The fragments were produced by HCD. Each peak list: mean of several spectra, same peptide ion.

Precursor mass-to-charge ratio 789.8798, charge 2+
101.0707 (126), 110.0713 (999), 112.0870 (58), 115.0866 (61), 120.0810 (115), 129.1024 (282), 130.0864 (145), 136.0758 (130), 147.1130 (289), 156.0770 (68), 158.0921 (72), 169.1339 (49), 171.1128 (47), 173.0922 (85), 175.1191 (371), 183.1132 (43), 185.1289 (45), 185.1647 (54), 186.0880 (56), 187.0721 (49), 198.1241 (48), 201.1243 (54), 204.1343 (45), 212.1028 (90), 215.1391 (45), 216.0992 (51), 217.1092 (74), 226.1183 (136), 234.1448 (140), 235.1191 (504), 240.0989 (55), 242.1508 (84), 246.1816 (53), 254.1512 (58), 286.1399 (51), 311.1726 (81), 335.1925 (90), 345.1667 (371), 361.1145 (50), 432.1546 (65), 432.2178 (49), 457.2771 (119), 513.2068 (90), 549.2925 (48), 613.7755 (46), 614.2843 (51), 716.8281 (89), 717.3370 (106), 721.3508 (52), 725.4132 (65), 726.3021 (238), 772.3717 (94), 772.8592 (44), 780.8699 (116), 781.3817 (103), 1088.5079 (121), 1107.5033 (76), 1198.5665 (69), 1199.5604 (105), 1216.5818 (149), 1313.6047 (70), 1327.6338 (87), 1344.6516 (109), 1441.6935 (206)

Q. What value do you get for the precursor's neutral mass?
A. With 1.00728 as the proton mass, (m/z − 1.00728) × 2 = 1577.745 Da.

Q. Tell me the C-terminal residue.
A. Lysine, K.

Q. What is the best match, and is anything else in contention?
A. HPQQEFLQVDTSK, carrying a sodium ion in place of a proton (+21.982 Da) at an undetermined site - 0.99

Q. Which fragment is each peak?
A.
y_1	147.1130
y_2	234.1448
y_3	335.1925
y_5	549.2925
y_10	1216.5818
y_11	1344.6516
y_12	1441.6935
y_12^2	721.3508
b_2	235.1191
b_12^2	716.8281
y_1-H2O	129.1024
y_1-NH3	130.0864
y_10-H2O	1198.5665
y_10-NH3	1199.5604
b_2-H2O	217.1092
b_3-H2O	345.1667
precursor-H2O^2	780.8699
int. PQ-CO	198.1241
int. PQ	226.1183
int. LQ	242.1508
Q immonium	101.0707
H immonium	110.0713
F immonium	120.0810
b_12^2 M+1	717.3370
precursor-H2O^2 M+1	781.3817

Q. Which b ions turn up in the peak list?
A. b2 and b12.